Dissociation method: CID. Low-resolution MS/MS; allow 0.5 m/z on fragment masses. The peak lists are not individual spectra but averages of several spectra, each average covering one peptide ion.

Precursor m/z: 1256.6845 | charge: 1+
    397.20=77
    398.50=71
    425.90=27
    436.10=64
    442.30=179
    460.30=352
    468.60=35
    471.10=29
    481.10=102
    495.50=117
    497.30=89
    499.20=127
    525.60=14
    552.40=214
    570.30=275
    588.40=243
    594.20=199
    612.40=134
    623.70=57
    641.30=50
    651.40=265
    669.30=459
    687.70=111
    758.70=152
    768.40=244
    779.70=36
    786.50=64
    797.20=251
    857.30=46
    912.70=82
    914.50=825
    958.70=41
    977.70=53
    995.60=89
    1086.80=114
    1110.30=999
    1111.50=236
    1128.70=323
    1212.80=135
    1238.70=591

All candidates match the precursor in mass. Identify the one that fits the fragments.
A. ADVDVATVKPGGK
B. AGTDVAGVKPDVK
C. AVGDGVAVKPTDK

Best fit: C
Matched b and y ions stand at 1 for A, 3 for B and 13 for C.

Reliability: 99%
Matched peaks: 460.30 = y4; 588.40 = y5; 914.50 = y9; 1086.80 = y11; 499.20 = b6; 570.30 = b7; 669.30 = b8; 995.60 = b11; 442.30 = y4-H2O; 481.10 = b6-H2O; 552.40 = b7-H2O; 651.40 = b8-H2O; 977.70 = b11-H2O; 1238.70 = prec-H2O